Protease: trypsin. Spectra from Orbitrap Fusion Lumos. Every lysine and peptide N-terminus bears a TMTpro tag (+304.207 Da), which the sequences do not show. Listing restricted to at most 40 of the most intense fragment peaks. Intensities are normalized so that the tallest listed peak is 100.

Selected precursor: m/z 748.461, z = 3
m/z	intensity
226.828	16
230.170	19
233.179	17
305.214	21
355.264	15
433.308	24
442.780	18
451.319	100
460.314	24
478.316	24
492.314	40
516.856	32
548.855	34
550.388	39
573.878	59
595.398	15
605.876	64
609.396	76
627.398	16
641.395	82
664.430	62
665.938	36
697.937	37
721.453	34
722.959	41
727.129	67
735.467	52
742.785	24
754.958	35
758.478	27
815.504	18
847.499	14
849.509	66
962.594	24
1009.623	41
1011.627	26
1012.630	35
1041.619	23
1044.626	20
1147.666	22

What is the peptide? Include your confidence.
KM(ox)VINALNANVK
Reliability: very high, 99%

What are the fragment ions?
y1 (451.319) | b6(2+) (641.395) | precursor-64(3+) (727.129) | y5 (849.509) | b5(2+) (605.876) | y3 (664.430) | y4 (735.467) | b3(2+) (492.314) | y2 (550.388) | b7(2+) (697.937) | b8(2+) (754.958) | b4(2+) (548.855) | y1-18 (433.308) | precursor-17(3+) (742.785) | y6 (962.594) | y8 (1147.666) | whole tag (305.214) | b2(2+) (442.780) | b10(2+) (847.499)